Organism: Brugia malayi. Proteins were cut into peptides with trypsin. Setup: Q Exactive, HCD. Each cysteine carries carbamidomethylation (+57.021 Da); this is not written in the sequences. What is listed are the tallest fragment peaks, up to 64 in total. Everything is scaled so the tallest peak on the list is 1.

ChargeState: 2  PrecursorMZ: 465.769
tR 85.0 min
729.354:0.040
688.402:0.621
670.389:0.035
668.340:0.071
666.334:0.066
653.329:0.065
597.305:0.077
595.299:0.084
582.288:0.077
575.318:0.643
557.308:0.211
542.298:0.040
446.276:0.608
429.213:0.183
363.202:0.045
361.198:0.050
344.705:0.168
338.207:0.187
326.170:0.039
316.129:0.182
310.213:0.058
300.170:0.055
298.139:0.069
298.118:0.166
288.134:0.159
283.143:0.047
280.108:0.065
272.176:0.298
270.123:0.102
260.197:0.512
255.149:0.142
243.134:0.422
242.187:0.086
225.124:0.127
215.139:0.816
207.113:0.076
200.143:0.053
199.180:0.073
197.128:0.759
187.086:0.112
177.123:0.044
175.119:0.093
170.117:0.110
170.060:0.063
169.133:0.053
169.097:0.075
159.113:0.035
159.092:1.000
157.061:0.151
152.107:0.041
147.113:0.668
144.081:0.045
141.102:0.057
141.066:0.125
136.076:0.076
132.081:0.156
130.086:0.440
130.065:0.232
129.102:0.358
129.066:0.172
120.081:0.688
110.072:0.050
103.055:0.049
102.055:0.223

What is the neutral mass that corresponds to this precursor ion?
929.523 Da, where the mass equals 2 times (m/z − 1.00728).

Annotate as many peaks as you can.
147.113  y1 +K
260.197  y2 +L
446.276  y3 +W
575.318  y4 +E
688.402  y5 +L
344.705  y5 2+
243.134  b2 +EL
129.102  y1-H2O
130.086  y1-NH3
242.187  y2-H2O
557.308  y4-H2O
670.389  y5-H2O
225.124  b2-H2O
338.207  b3-H2O
653.329  b5-H2O
102.055  a1
215.139  a2
272.176  internal WL-CO
288.134  internal EW-CO
298.118  internal EW-H2O
300.170  internal WL
316.129  internal EW
429.213  internal LEW
542.298  internal LLEW
159.092  immonium W

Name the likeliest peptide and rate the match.
ELLEWLK (confidence 0.98)